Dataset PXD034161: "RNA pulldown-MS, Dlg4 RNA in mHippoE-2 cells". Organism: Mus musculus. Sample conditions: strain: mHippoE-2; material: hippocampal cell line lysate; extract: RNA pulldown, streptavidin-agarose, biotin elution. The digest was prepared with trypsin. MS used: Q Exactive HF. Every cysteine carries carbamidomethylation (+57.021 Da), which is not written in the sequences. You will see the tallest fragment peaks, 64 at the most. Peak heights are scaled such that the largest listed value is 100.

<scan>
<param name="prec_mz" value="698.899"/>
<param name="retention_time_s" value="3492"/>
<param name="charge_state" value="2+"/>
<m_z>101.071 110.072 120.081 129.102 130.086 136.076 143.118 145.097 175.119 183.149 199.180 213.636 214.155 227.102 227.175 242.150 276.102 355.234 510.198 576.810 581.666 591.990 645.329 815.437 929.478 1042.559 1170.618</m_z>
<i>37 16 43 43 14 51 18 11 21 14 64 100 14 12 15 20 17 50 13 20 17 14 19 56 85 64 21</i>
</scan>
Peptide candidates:
  IIQINGIEVQNR, very high, 99%
Modified residues: none | Calculated monoisotopic mass: 1395.7834 Da | Explained intensity: 56% | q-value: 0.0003 | Neutral mass: 1395.783 Da | Residues whose order the peaks leave open: G6-I7, E8-N11
Ions assigned:
y8: 929.48
a2: 199.18
y9: 1042.56
y7: 815.44
b3: 355.23
imm. Q: 101.07
y10: 1170.62
y1: 175.12
int IQ: 242.15
y10-H2O++: 576.81
y5: 645.33
b2: 227.18
int IQ-CO: 214.16